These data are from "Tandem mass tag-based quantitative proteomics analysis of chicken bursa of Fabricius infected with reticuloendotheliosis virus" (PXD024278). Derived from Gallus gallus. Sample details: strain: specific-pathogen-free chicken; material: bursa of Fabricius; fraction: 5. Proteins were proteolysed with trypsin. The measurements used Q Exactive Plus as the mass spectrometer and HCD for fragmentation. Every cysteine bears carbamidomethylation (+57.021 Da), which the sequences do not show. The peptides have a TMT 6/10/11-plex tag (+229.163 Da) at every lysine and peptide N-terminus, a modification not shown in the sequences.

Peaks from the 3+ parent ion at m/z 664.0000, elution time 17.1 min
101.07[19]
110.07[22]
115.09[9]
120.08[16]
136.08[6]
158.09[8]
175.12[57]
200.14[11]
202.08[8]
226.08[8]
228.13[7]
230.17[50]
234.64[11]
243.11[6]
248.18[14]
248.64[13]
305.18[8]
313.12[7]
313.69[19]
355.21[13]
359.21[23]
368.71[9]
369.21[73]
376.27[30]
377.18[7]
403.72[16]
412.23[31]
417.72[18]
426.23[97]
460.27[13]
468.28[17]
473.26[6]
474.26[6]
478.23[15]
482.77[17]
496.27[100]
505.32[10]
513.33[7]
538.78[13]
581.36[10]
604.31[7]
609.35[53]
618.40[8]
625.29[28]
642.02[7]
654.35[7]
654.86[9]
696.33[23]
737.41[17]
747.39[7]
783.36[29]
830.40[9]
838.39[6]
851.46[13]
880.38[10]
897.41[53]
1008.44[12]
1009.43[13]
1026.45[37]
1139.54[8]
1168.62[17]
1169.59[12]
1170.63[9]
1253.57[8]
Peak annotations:
- y(1) +R, 175.12
- y(3) +SD, 377.18
- y(4) +T, 478.23
- y(5) +F, 625.29
- y(6) +A, 696.33
- y(7) +S, 783.36
- y(8) +N, 897.41
- y(9) +E, 1026.45
- y(10) +L, 1139.54
- y(11) +N, 1253.57
- b(1) +E, 359.21
- b(2) +H, 496.27
- b(2)(2+), 248.64
- b(3) +L, 609.35
- b(3)(2+), 305.18
- b(4) +Q, 737.41
- b(4)(2+), 369.21
- b(5) +N, 851.46
- b(5)(2+), 426.23
- b(6)(2+) +L, 482.77
- b(8)(2+) +EN, 604.31
- y(1)-17, 158.09
- y(8)-17, 880.38
- y(9)-18, 1008.44
- b(5)-17(2+), 417.72
- b(6)-17(2+), 474.26
- b(7)-17(2+), 538.78
- a(2), 468.28
- a(3), 581.36
- NL-28 internal, 200.14
- NS internal, 202.08
- NL internal, 228.13
- QN internal, 243.11
- imm. Q, 101.07
- imm. H, 110.07
- imm. F, 120.08
- intact tag, 230.17
Top hit: EHLQNLENSAFTSDR (99%)
Molecular formula: C81[13C]4H133N24[15N]O30 | Precursor error: +1.4 ppm | Intensity explained: 75% | Backbone bonds with an ion: 13 of 14 | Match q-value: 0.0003 | Protein match: Ubiquitin carboxyl-terminal hydrolase (USP3, A0A8V1A1U7) | Species: Gallus gallus | Stretches of unproven order: S13-D14